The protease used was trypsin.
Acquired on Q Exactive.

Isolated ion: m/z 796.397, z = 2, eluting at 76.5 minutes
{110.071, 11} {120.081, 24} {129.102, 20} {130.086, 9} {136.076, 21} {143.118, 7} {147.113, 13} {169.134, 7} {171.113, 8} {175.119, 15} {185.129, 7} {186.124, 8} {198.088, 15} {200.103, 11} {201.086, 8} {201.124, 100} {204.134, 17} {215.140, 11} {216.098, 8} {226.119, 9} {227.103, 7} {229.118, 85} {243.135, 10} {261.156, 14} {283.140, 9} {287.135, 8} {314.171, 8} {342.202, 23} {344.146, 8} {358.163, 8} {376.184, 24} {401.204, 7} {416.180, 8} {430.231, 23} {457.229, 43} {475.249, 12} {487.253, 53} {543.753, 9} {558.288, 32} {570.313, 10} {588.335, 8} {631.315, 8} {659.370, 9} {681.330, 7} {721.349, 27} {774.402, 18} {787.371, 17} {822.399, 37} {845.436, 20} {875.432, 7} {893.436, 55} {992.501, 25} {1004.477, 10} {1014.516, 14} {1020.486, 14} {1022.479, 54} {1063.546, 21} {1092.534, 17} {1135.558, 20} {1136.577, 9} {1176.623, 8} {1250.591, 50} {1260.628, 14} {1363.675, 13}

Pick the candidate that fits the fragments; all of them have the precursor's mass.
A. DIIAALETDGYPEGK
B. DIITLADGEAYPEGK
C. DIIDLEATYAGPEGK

Pick C, DIIDLEATYAGPEGK. The b and y ion matches total 7 for A, 7 for B and 16 for C.

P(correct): 99%
Peak identities: 129.10 -> y1-H2O | 130.09 -> y1-NH3 | 136.08 -> imm Y | 147.11 -> y1 | 186.12 -> y2-H2O | 201.09 -> EA internal | 201.12 -> a2 | 204.13 -> y2 | 215.14 -> LE-CO internal | 226.12 -> AGP internal | 227.10 -> PE internal | 229.12 -> b2 | 243.14 -> LE internal | 314.17 -> LEA internal | 342.20 -> b3 | 358.16 -> DLE internal | 430.23 -> y4 | 457.23 -> b4 | 487.25 -> y5 | 558.29 -> y6 | 570.31 -> b5 | 721.35 -> y7 | 822.40 -> y8 | 875.43 -> y9-H2O | 893.44 -> y9 | 1004.48 -> y10-H2O | 1022.48 -> y10 | 1135.56 -> y11 | 1250.59 -> y12 | 1363.68 -> y13